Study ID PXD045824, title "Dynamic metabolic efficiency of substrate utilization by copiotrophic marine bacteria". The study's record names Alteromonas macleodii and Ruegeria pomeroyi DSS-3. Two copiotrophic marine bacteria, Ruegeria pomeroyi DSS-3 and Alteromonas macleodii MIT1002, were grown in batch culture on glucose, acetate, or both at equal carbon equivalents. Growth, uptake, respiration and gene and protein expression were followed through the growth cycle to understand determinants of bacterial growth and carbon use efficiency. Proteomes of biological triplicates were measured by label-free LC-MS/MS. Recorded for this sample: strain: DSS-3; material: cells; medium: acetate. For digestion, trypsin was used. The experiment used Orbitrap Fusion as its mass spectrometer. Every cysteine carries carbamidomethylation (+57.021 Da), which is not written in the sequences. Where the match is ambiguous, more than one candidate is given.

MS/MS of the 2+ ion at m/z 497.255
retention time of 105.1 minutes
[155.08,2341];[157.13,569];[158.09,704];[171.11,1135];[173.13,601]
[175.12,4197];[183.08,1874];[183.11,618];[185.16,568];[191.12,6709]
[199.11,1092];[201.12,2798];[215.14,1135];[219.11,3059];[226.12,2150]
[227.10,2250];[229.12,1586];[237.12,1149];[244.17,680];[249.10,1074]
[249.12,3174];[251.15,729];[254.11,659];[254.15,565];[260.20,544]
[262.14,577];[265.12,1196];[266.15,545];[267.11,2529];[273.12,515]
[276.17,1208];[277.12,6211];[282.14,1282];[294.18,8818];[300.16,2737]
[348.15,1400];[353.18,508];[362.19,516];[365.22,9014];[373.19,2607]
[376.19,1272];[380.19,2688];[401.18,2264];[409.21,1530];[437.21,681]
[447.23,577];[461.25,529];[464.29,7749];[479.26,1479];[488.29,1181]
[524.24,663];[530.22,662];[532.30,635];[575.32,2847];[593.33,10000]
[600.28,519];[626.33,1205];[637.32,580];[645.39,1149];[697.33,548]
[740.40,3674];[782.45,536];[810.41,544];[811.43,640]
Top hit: [Gln->pyro-Glu]-QAAFEVAFK
Posterior probability: 0.99
Molecular formula: C48H68N10O13 | Calculated monoisotopic mass: 992.4967 Da | Bonds covered: 6 of 8 | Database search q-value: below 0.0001 | Source protein: SMc04008-like domain-containing protein (SPO3602, Q5LMG1) | Protein positions: 89-97 | Taxon: Ruegeria pomeroyi | Stretches of unproven order: Q1-A2, F8-K9
Fragment matches: 155.08: a2; 171.11: VA internal; 183.08: b2; 191.12: AF-CO internal; 201.12: EV-CO internal; 219.11: AF internal; 226.12: a3; 229.12: EV internal; 249.12: FE-CO internal; 254.11: b3; 276.17: y2-H2O; 277.12: FE internal; 282.14: EVA-H2O internal; 294.18: y2; 300.16: EVA internal; 348.15: AFE internal; 362.19: y6-NH3++; 365.22: y3; 373.19: a4; 376.19: FEV internal; 401.18: b4; 447.23: AFEV internal; 464.29: y4; 530.22: b5; 575.32: y5-H2O; 593.33: y5; 740.40: y6; 811.43: y7
Probably co-isolated: EHIVFPEIDFDK (3+), giving 262.14: y2; 267.11: b2; 380.19: b3; 409.21: y3; 479.26: b4; 524.24: y4; 626.33: b5; 637.32: y5